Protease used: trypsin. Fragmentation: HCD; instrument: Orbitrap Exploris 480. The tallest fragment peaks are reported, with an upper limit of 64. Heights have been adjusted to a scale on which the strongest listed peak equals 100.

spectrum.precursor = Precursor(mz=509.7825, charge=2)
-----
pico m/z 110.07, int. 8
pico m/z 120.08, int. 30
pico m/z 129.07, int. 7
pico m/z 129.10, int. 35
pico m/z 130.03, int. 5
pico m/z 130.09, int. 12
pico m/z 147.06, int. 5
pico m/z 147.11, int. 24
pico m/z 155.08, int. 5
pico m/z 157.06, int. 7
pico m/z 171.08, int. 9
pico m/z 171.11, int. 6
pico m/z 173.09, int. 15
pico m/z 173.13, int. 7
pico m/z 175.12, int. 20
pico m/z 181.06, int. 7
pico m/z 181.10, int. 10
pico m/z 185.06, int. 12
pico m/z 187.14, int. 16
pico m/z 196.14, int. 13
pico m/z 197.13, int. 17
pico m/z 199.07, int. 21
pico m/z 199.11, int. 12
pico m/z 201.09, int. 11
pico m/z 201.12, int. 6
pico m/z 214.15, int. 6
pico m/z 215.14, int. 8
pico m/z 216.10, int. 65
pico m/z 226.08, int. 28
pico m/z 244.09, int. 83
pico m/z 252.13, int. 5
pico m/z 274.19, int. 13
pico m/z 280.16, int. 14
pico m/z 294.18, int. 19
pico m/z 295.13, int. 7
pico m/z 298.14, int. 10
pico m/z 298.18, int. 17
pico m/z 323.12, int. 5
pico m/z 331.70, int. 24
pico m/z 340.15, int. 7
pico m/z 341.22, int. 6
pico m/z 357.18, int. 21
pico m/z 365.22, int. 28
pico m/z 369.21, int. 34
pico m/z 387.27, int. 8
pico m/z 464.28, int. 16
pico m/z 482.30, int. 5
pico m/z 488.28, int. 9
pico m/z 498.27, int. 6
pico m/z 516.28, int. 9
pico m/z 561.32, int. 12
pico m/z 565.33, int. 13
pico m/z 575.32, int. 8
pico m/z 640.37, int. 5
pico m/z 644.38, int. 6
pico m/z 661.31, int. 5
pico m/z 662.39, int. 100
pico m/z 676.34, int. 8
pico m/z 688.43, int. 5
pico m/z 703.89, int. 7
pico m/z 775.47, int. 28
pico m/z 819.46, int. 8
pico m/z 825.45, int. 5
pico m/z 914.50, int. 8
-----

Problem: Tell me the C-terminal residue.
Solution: The residue is lysine (K).

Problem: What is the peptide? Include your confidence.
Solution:
* NELPTVAFK | 0.99

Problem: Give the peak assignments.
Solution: 147.11 -> y1 | 294.18 -> y2 | 365.22 -> y3 | 464.28 -> y4 | 565.33 -> y5 | 662.39 -> y6 | 331.70 -> y6(2+) | 775.47 -> y7 | 244.09 -> b2 | 357.18 -> b3 | 129.10 -> y1-H2O | 130.09 -> y1-NH3 | 226.08 -> b2-H2O | 340.15 -> b3-NH3 | 216.10 -> a2 | 171.11 -> internal VA | 173.13 -> internal TV-CO | 181.10 -> internal PT-H2O | 199.11 -> internal PT | 201.12 -> internal TV | 280.16 -> internal PTV-H2O | 298.18 -> internal PTV | 369.21 -> internal PTVA | 516.28 -> internal PTVAF | 120.08 -> immonium F

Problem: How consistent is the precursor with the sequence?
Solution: The theoretical m/z is 509.7820, which gives an error of +0.9 ppm.

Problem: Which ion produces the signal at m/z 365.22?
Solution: At m/z 365.22 the ion is y3, which denotes the last 3 residues (AFK), charge 1+.